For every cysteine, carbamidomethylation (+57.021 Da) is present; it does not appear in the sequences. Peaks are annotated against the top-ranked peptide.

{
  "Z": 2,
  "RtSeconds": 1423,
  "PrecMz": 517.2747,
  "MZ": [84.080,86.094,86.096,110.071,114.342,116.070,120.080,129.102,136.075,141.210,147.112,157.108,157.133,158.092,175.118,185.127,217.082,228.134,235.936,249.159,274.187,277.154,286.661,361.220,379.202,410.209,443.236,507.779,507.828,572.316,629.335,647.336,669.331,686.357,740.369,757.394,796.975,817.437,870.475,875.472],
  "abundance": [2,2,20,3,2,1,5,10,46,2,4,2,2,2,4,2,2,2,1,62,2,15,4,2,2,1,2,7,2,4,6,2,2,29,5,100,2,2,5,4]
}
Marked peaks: 175.118 is y1, 274.187 is y2, 361.220 is y3, 572.316 is y5, 286.661 is y5^2+, 629.335 is y6, 686.357 is y7, 757.394 is y8, 379.202 is y8^2+, 870.475 is y9, 277.154 is b2, 157.108 is y1-H2O, 158.092 is y1-NH3, 669.331 is y7-NH3, 740.369 is y8-NH3, 249.159 is a2, 157.133 is internal-IA-CO, 185.127 is internal-IA, 86.096 is immonium L/I, 136.075 is immonium Y
Putative peptide: YIAGGPNSVR (prob. 99%)
Modifications: none
Formula: C45H72N14O14
Theoretical neutral mass: 1032.5352 Da
Matched intensity: 85%
Backbone bonds with an ion: 8 of 9
Precursor neutral mass: 1032.535 Da
Order not fixed by the main ion series: P6-N7

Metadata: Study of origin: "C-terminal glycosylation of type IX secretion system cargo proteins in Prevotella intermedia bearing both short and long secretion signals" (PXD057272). The specimen is from Prevotella intermedia ATCC 25611 = DSM 20706. Experimental condition: strain: ATCC 25611; medium: brain-heart infusion and tryptic soy broth with hemin, vitamin K and cysteine; time: 24 h growth. Protein cleavage by trypsin. The instrument was Orbitrap Fusion Lumos.